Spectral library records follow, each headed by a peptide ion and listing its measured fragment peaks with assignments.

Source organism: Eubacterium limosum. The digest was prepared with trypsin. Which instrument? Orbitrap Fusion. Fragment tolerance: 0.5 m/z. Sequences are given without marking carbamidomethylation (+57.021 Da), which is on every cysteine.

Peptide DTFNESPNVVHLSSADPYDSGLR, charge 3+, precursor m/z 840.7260
346.19 8 b3-H2O
404.46 8 y7(2+)
461.49 8
520.37 8
589.37 11 b5-H2O
590.42 8
607.37 26 b5
660.44 7
677.40 7
692.01 7
694.40 10 b6
695.54 8
709.61 15 y13(2+)
714.36 6
720.85 8 b13(2+)
741.62 40
759.24 20 y14(2+)
760.14 7
763.59 16
764.58 12
769.22 63
770.12 7
791.26 19 b7 or b15-H2O(2+)
792.24 14
799.87 7
805.72 8
806.56 9
807.47 46 y7
808.49 23
809.49 7
814.50 7
823.54 17
824.29 10
829.14 40
829.82 14
832.26 9
849.16 11
857.59 33 b16(2+)
858.55 7
865.75 6 y16(2+)
893.43 8
914.33 81 y17(2+)
915.11 46
922.46 13 y8
923.45 13
957.83 100 y18(2+)
958.60 64
993.56 6 y9
994.56 15
1004.50 8 b9
1013.53 15
1022.38 41 y19(2+)
1023.30 13
1045.73 9
1079.70 64
1080.66 16
1123.60 10
1144.70 9
1152.85 19 y21(2+)
1153.78 12
1209.09 9
1238.87 11
1382.69 21
1383.66 12
Chance of being right: 0.99